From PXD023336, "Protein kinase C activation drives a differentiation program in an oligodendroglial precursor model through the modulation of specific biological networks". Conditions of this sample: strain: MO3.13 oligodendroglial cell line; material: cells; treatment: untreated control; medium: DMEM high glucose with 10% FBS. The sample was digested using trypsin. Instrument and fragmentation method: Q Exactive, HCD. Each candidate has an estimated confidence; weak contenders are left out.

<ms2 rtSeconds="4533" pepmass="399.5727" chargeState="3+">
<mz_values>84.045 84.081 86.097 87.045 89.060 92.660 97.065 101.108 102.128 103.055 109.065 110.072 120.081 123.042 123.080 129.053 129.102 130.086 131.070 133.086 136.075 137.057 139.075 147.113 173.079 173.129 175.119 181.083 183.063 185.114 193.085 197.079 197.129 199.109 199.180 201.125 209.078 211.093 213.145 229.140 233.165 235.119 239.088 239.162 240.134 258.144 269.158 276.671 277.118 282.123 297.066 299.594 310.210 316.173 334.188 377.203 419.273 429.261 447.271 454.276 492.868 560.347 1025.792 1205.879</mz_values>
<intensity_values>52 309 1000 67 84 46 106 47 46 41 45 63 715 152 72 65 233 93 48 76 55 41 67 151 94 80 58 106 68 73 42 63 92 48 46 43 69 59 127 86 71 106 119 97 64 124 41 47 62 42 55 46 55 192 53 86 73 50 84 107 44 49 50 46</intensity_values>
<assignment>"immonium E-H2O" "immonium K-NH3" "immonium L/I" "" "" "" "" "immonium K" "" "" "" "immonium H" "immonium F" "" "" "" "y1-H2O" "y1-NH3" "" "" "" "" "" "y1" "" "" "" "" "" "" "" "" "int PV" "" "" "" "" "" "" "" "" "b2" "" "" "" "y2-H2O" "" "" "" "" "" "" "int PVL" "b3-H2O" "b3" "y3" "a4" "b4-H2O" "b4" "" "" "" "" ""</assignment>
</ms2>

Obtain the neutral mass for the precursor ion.
1195.696 Da [(m/z − 1.00728) × 3].

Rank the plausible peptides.
HPVLIFITEK
ID confidence: almost certain, 99%
Not ruled out: none close

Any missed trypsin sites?
Zero missed sites.